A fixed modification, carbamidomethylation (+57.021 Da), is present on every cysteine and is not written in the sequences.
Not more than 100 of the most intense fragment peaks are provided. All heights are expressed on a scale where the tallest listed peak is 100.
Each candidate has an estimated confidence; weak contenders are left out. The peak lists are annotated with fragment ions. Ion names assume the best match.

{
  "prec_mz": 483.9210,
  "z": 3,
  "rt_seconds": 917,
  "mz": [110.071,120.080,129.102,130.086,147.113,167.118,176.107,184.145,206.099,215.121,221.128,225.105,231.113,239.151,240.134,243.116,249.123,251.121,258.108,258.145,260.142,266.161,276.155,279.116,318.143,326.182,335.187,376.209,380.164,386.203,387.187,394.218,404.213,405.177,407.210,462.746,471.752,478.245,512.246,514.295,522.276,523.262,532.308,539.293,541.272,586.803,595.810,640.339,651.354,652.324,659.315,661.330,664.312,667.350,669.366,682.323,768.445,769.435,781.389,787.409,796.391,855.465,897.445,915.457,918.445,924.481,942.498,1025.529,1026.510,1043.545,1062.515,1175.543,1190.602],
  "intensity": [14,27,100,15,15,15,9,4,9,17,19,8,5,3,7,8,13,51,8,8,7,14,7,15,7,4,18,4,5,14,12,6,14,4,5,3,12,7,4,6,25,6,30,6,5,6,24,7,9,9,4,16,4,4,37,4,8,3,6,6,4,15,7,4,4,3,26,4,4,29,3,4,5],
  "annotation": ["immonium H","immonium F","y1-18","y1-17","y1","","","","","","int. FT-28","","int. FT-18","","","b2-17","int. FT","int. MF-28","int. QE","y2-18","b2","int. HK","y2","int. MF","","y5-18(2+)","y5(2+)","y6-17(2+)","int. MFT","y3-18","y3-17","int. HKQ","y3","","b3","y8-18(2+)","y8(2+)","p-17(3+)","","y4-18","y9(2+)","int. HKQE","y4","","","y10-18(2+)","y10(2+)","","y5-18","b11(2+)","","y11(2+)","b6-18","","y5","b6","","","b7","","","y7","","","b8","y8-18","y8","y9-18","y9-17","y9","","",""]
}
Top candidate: KMFTSSVHKQEK
Confidence: 99%
Modifications: none
Calculated monoisotopic mass: 1448.7446 Da
Backbone bonds with an ion: 11 of 11
Protein's organism: Homo sapiens
Observed mass: 1448.741 Da
Order taken from the database: none

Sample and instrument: The origin of the sample is Homo sapiens. Sample conditions: clinical group: histologically normal; time: adult; material: testis; extract: basic reversed-phase peptide fractionation; method: basic reversed-phase fractionation, LTQ Orbitrap Elite; fraction: 06. Cleaved with trypsin. Fragmentation method: HCD.